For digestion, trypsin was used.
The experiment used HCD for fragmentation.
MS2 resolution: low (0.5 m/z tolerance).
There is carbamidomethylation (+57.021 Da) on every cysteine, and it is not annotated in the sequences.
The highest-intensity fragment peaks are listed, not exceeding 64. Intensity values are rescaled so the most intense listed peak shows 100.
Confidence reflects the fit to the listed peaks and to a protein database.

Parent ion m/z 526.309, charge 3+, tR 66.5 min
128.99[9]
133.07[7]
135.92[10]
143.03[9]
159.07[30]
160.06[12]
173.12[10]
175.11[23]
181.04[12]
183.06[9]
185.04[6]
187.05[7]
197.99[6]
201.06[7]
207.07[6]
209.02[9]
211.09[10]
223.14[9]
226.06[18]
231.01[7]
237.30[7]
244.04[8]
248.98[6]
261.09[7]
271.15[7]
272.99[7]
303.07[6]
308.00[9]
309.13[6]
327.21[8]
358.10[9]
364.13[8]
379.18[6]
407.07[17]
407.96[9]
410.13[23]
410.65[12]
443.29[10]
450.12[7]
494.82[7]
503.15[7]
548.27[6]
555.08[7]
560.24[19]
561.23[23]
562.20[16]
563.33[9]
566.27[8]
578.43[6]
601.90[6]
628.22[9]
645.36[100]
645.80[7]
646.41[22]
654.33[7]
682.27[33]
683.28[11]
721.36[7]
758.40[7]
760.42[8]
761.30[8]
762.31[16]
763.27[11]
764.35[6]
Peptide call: HAVVFQHIPLFLR (confident, 99%)
PTMs: none
Elemental formula: C77H117N21O15
Calculated monoisotopic mass: 1575.9038 Da
Intensity explained: 34%
Neutral mass: 1575.905 Da
Stretches of unproven order: H1-A2, F5-Q6, L10-L12
Annotated peaks:
645.36	y5
682.27	b6
410.13	b7 2+
175.11	y1
407.07	b4
181.04	a2
683.28	b6 13C
209.02	b2
308.00	b3
758.40	y6
271.15	y2-NH3
548.27	y4